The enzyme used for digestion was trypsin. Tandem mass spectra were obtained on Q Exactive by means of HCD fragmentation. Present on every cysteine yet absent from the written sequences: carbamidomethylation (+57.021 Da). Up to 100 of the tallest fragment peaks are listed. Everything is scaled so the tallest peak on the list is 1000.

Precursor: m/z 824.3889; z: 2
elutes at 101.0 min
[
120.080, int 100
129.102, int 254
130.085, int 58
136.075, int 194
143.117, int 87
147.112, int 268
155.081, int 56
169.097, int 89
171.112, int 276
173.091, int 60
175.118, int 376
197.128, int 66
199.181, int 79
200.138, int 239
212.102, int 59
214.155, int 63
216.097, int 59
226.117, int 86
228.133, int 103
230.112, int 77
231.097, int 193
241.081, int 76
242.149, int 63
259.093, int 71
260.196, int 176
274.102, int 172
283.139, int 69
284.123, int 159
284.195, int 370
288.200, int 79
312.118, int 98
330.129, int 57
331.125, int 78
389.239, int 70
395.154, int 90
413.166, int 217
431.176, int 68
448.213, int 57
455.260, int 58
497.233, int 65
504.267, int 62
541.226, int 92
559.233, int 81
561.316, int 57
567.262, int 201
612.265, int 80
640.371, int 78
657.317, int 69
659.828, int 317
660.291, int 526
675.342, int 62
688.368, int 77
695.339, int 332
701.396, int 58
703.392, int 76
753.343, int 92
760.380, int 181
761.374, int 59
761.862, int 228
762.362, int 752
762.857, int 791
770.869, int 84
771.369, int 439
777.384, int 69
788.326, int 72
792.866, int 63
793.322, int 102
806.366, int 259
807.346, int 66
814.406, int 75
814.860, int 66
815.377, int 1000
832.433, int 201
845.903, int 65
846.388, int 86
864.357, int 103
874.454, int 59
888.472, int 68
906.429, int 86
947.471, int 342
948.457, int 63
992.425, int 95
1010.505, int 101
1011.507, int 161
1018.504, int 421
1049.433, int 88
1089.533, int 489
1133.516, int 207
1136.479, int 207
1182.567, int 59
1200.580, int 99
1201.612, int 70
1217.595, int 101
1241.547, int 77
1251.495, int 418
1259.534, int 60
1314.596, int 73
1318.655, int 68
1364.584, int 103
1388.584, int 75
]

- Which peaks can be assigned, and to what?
  175.118: y1+, 448.213: y4+, 793.322: y7+, 864.357: y8+, 992.425: y9+, 1049.433: y10+, 1136.479: y11+, 1251.495: y12+, 1364.584: y13+, 171.112: b2+, 284.195: b3+, 143.117: a2+, 815.377: p-H2O++, 274.102: int(TGD)

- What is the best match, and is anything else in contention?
  AVLIN[Deamidated]SGQANACTGDR (very high, 99%)

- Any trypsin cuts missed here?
  Zero missed sites.